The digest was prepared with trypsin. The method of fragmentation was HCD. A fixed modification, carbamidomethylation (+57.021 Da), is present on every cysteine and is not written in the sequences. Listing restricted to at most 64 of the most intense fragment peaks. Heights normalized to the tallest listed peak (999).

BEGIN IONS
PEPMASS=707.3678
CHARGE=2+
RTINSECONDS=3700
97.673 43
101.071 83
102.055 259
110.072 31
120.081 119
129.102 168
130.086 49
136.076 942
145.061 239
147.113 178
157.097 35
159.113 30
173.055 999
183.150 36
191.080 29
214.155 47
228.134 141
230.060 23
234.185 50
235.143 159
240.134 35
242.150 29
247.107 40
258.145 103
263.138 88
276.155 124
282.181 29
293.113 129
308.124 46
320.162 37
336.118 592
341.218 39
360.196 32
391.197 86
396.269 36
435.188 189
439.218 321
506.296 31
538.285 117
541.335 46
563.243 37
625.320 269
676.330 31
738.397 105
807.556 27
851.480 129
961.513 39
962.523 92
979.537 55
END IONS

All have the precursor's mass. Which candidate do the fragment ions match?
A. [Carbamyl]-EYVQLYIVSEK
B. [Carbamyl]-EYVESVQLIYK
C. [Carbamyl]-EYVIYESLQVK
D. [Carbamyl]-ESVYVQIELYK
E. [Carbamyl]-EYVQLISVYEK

E, which is [Carbamyl]-EYVQLISVYEK. Matching the b and y ions to the spectrum gives 10 for A, 5 for B, 5 for C, 2 for D and 13 for E.

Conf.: almost certain
Ions assigned:
| m/z | ion |
|---|---|
| 173.055 | b1 |
| 136.076 | imm(Y) |
| 336.118 | b2 |
| 439.218 | y3 |
| 625.320 | y5 |
| 102.055 | imm(E) |
| 145.061 | a1 |
| 435.188 | b3 |
| 147.113 | y1 |
| 129.102 | y1-18 |
| 235.143 | int YV-28 |
| 228.134 | int VQ |
| 851.480 | y7 |
| 293.113 | int YE |
| 276.155 | y2 |
| 538.285 | y4 |
| 738.397 | y6 |
| 258.145 | y2-18 |
| 962.523 | y8-17 |
| 263.138 | int YV |
| 391.197 | int YVQ |
| 101.071 | imm(Q) |
| 979.537 | y8 |
| 130.086 | y1-17 |
| 214.155 | int QL-28 |
| 308.124 | a2 |
| 341.218 | int VQL |
| 563.243 | b4 |
| 676.330 | b5 |
| 242.150 | int QL |